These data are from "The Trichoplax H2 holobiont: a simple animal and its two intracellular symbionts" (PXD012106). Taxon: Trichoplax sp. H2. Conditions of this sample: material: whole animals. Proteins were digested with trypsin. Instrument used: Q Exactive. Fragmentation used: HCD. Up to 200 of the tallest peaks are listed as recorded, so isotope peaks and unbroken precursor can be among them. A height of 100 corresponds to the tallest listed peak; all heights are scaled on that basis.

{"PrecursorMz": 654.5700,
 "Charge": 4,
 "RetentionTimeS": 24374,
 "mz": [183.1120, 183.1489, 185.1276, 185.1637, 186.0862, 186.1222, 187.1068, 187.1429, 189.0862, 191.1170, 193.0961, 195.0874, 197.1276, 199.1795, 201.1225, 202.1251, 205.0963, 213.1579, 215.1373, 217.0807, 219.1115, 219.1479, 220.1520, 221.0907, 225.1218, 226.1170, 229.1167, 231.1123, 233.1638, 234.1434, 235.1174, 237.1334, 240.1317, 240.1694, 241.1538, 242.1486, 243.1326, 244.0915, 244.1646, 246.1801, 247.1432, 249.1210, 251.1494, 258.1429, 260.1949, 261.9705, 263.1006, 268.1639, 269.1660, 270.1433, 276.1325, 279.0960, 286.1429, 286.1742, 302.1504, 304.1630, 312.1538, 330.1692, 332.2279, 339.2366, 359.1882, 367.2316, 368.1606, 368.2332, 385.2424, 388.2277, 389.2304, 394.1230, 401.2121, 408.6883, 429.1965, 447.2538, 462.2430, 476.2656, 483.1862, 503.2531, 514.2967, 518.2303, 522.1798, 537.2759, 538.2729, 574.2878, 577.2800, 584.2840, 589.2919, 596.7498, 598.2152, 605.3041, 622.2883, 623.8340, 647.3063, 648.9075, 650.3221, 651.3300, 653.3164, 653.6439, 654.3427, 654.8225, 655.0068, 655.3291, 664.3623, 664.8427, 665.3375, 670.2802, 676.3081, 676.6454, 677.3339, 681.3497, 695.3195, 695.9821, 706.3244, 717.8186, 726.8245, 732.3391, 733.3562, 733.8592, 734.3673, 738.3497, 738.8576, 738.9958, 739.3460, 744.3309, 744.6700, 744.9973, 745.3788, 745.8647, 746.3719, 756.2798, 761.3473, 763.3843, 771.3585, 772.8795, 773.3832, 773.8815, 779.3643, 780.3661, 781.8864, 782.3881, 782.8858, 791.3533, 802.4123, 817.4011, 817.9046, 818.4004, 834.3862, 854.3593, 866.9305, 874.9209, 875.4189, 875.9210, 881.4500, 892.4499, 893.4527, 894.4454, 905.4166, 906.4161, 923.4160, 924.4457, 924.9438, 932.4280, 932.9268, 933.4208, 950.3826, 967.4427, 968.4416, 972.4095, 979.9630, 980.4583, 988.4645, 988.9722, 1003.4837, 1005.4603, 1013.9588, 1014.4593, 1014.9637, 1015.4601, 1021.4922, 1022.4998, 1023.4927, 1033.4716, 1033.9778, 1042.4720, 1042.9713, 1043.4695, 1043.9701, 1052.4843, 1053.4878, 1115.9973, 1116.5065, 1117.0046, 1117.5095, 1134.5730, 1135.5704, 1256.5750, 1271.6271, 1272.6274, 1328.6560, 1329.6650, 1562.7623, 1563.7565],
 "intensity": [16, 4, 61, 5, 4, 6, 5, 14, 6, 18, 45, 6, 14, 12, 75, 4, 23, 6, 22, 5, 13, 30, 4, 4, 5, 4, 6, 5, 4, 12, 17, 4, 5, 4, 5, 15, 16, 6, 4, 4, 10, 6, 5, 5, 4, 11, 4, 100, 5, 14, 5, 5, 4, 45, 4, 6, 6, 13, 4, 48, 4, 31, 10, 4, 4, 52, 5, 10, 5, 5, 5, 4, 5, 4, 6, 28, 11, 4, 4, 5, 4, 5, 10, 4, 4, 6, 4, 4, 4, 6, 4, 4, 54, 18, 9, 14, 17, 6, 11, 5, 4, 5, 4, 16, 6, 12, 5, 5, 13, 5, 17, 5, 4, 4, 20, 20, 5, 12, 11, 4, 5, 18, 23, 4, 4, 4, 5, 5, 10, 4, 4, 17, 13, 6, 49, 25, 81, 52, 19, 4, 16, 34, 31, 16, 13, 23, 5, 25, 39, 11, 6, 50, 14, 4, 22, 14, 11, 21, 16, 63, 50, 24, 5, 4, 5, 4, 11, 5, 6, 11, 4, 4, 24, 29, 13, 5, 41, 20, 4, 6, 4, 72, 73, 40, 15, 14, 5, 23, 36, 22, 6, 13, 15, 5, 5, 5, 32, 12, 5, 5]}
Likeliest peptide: ALTVFGYDDAPHGHLEIEFDNVR
Confidence in the match: 99%
Calculated mass: 2614.2452 Da
Matched intensity: 72%
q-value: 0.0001
Fragment ions: 388.2277 -> y3; 503.2531 -> y4; 650.3221 -> y5; 779.3643 -> y6; 892.4499 -> y7; 1021.4922 -> y8; 1134.5730 -> y9; 1271.6271 -> y10; 1328.6560 -> y11; 733.3562 -> y12 2+; 1562.7623 -> y13; 781.8864 -> y13 2+; 817.4011 -> y14 2+; 874.9209 -> y15 2+; 932.4280 -> y16 2+; 1013.9588 -> y17 2+; 676.3081 -> y17 3+; 1042.4720 -> y18 2+; 695.3195 -> y18 3+; 1115.9973 -> y19 2+; 744.3309 -> y19 3+; 185.1276 -> b2; 286.1742 -> b3; 385.2424 -> b4; 761.3473 -> y6-H2O; 875.4189 -> y7-NH3; 1003.4837 -> y8-H2O; 772.8795 -> y13-H2O 2+; 923.4160 -> y16-H2O 2+; 1005.4603 -> y17-NH3 2+; 1033.4716 -> y18-H2O 2+; 268.1639 -> b3-H2O; 367.2316 -> b4-H2O; 514.2967 -> b5-H2O; 732.3391 -> b14-H2O 2+; 183.1120 -> internal TV-H2O; 187.1429 -> internal LT-CO; 193.0961 -> internal GY-CO; 195.0874 -> internal HG; 197.1276 -> internal LT-H2O; 201.1225 -> internal TV; 205.0963 -> internal FG; 215.1373 -> internal LT; 219.1479 -> internal VF-CO; 221.0907 -> internal GY; 225.1218 -> internal LE-H2O; 235.1174 -> internal PH; 243.1326 -> internal LE; 247.1432 -> internal VF; 251.1494 -> internal HL; 263.1006 -> internal FD; 279.0960 -> internal YD; 304.1630 -> internal VFG; 368.1606 -> internal FGY; 394.1230 -> internal YDD; 429.1965 -> internal PHGH; 483.1862 -> internal FGYD; 202.1251 -> internal TV iso1; 220.1520 -> internal VF-CO iso1; 269.1660 -> b3-H2O iso1; 368.2332 -> b4-H2O iso1; 389.2304 -> y3 iso1; 651.3300 -> y5 iso1; 676.6454 -> y17 3+ iso1; 733.8592 -> y12 2+ iso1; 734.3673 -> y12 2+ iso2; 744.6700 -> y19 3+ iso1; 773.3832 -> y13-H2O 2+ iso1; 773.8815 -> y13-H2O 2+ iso2; 780.3661 -> y6 iso1; 782.3881 -> y13 2+ iso1; 782.8858 -> y13 2+ iso2; 817.9046 -> y14 2+ iso1; 818.4004 -> y14 2+ iso2; 893.4527 -> y7 iso1; 932.9268 -> y16 2+ iso1; 933.4208 -> y16 2+ iso2; 1014.4593 -> y17 2+ iso1; 1014.9637 -> y17 2+ iso2; 1015.4601 -> y17 2+ iso3; 1022.4998 -> y8 iso1; 1033.9778 -> y18-H2O 2+ iso1; 1042.9713 -> y18 2+ iso1; 1043.4695 -> y18 2+ iso2; 1043.9701 -> y18 2+ iso3; 1116.5065 -> y19 2+ iso1; 1117.0046 -> y19 2+ iso2; 1117.5095 -> y19 2+ iso3; 1135.5704 -> y9 iso1; 1272.6274 -> y10 iso1; 1329.6650 -> y11 iso1; 1563.7565 -> y13 iso1